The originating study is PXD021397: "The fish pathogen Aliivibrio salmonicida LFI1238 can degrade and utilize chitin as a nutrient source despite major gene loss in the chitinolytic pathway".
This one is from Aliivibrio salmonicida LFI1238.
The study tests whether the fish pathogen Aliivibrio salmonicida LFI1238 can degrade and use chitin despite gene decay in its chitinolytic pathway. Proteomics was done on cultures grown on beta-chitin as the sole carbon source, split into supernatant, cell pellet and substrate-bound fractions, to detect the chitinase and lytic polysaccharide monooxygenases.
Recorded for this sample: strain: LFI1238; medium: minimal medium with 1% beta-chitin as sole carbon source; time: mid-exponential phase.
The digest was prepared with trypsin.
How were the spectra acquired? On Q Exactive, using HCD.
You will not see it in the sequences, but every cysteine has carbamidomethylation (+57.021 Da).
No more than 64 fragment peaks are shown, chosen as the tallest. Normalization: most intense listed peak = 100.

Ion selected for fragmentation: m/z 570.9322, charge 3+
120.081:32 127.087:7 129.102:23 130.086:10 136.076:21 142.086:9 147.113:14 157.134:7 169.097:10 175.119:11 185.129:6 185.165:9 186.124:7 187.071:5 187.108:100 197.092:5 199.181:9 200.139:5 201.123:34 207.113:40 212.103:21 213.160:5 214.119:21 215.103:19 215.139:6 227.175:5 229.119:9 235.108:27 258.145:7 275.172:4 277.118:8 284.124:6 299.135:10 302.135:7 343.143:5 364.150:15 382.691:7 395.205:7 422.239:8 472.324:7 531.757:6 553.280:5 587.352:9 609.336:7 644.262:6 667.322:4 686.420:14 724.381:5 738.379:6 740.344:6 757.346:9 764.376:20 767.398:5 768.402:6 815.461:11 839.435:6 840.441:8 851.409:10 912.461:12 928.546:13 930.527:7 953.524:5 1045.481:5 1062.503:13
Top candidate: DVSFEAPNSPNMFQK, 99%
Modified residues: none
Formula: C75H111N19O25S
Theoretical neutral mass: 1709.7719 Da
Mass error: +1.7 ppm
Share of listed intensity explained: 44%
From protein: Protein-export protein SecB (secB, B6EN68)
Residues: 21-35
Organism: Aliivibrio salmonicida
Residues whose order the peaks leave open: D1-V2, F4-A6, P7-N8
Assigned peaks:
- F immonium, 120.081
- y1-H2O, 129.102
- y1-NH3, 130.086
- y1, 147.113
- a2, 187.108
- b2-H2O, 197.092
- b2, 215.103
- y2-NH3, 258.145
- y2, 275.172
- b3-H2O, 284.124
- int(PNS), 299.135
- b3, 302.135
- int(PNM), 343.143
- int(SFE), 364.150
- y6^2, 382.691
- y3, 422.239
- y9^2, 531.757
- y4, 553.280
- y5, 667.322
- y6, 764.376
- y7, 851.409
- y9-NH3, 1045.481
- y9, 1062.503